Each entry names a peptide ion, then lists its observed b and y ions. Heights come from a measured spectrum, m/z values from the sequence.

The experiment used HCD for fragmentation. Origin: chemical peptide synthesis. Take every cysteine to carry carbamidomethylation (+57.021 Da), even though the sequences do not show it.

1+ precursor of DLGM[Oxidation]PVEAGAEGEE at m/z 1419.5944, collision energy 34
```
148.060 / 5 <y(1)>
229.118 / 14 <b(2)>
277.103 / 3 <y(2)>
286.140 / 83 <b(3)>
334.124 / 7 <y(3)>
433.175 / 100 <b(4)>
463.167 / 13 <y(4)>
530.228 / 17 <b(5)>
534.204 / 5 <y(5)>
591.226 / 12 <y(6)>
629.296 / 26 <b(6)>
662.263 / 20 <y(7)>
758.339 / 14 <b(7)>
791.305 / 15 <y(8)>
829.376 / 14 <b(8)>
886.398 / 7 <b(9)>
890.374 / 2 <y(9)>
957.435 / 6 <b(10)>
987.427 / 44 <y(10)>
1086.477 / 3 <b(11)>
```

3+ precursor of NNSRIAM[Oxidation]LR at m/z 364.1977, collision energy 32
```
175.119 / 100 <y(1)>
229.093 / 8 <b(2)>
253.641 / 5 <y(4)²⁺>
288.203 / 95 <y(2)>
388.234 / 21 <y(6)²⁺>
431.750 / 55 <y(7)²⁺>
435.238 / 72 <y(3)>
488.771 / 32 <y(8)²⁺>
506.276 / 34 <y(4)>
619.360 / 16 <y(5)>
```

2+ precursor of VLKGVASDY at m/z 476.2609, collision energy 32
```
182.081 / 100 <y(1)>
213.160 / 13 <b(2)>
284.694 / 1 <b(6)²⁺>
297.108 / 39 <y(2)>
341.255 / 3 <b(3)>
384.140 / 5 <y(3)>
385.724 / 2 <b(8)²⁺>
398.276 / 14 <b(4)>
455.177 / 3 <y(4)>
497.345 / 17 <b(5)>
554.246 / 1 <y(5)>
568.382 / 13 <b(6)>
611.267 / 3 <y(6)>
655.414 / 9 <b(7)>
739.362 / 41 <y(7)>
770.441 / 24 <b(8)>
852.446 / 16 <y(8)>
```

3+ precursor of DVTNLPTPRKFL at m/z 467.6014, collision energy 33
```
132.102 / 12 <y(1)>
215.103 / 36 <b(2)>
279.170 / 5 <y(2)>
282.187 / 1 <y(4)²⁺>
316.150 / 3 <b(3)>
330.713 / 3 <y(5)²⁺>
381.237 / 4 <y(6)²⁺>
407.265 / 1 <y(3)>
429.763 / 52 <y(7)²⁺>
486.305 / 22 <y(8)²⁺>
543.327 / 6 <y(9)²⁺>
593.851 / 31 <y(10)²⁺>
635.351 / 1 <b(11)²⁺>
643.385 / 3 <y(11)²⁺>
660.419 / 24 <y(5)>
761.467 / 10 <y(6)>
858.520 / 100 <y(7)>
971.604 / 7 <y(8)>
```

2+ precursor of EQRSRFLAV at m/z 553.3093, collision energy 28
```
118.086 / 4 <y(1)>
189.123 / 10 <y(2)>
258.108 / 1 <b(2)>
329.175 / 6 <b(5)²⁺>
402.709 / 2 <b(6)²⁺>
414.210 / 3 <b(3)>
424.759 / 2 <y(7)²⁺>
459.251 / 4 <b(7)²⁺>
488.788 / 100 <y(8)²⁺>
494.770 / 16 <b(8)²⁺>
605.377 / 1 <y(5)>
657.343 / 1 <b(5)>
692.409 / 6 <y(6)>
```

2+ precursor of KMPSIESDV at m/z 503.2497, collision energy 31
```
118.086 / 81 <y(1)>
233.113 / 69 <y(2)>
260.143 / 30 <b(2)>
320.145 / 18 <y(3)>
343.681 / 7 <b(6)²⁺>
357.195 / 6 <b(3)>
387.197 / 5 <b(7)²⁺>
444.228 / 15 <b(4)>
449.188 / 8 <y(4)>
557.312 / 46 <b(5)>
562.272 / 3 <y(5)>
686.354 / 35 <b(6)>
746.357 / 25 <y(7)>
773.386 / 21 <b(7)>
888.413 / 100 <b(8)>
```

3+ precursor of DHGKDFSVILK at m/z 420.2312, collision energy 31
```
147.113 / 100 <y(1)>
219.608 / 4 <b(4)²⁺>
253.093 / 73 <b(2)>
260.197 / 71 <y(2)>
277.122 / 17 <b(5)²⁺>
310.115 / 8 <b(3)>
350.656 / 14 <b(6)²⁺>
373.281 / 48 <y(3)>
394.172 / 8 <b(7)²⁺>
443.706 / 21 <b(8)²⁺>
472.349 / 32 <y(4)>
475.289 / 14 <y(8)²⁺>
500.248 / 7 <b(9)²⁺>
503.800 / 17 <y(9)²⁺>
553.237 / 16 <b(5)>
559.381 / 43 <y(5)>
706.450 / 14 <y(6)>
787.337 / 8 <b(7)>
821.477 / 14 <y(7)>
886.405 / 31 <b(8)>
999.489 / 12 <b(9)>
```